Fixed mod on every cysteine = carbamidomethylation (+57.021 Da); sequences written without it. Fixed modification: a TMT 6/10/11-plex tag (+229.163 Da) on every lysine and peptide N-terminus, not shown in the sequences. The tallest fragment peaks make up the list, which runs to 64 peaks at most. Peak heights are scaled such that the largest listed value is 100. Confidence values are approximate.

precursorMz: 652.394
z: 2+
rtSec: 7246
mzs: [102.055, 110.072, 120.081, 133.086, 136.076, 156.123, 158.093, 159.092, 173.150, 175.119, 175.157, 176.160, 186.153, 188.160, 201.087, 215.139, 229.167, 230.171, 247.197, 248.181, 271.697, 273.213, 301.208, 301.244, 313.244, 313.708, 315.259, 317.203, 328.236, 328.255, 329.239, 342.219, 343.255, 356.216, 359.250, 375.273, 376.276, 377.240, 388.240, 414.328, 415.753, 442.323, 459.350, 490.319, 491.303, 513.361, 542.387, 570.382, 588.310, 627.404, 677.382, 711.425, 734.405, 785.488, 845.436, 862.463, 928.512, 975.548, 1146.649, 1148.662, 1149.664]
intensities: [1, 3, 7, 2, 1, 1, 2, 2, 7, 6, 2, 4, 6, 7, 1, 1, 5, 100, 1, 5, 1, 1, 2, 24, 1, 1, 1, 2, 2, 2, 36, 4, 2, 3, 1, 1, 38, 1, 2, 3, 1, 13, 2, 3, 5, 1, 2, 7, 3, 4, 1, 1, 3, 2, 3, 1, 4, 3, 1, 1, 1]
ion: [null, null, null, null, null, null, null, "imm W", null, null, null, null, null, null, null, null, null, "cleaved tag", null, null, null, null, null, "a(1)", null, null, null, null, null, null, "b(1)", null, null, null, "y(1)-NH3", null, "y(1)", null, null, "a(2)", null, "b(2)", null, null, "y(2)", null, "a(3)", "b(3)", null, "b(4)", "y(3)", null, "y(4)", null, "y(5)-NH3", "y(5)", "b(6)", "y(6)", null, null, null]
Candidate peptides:
#1 VIQGWDK: 99%
Modifications: only the fixed ones
Calculated mass: 1302.7702 Da
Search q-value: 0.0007
Precursor neutral mass: 1302.773 Da

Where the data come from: The sample originates from Emiliania huxleyi. Proteins were cut into peptides with trypsin. Note that the data were acquired on Q Exactive HF with HCD fragmentation.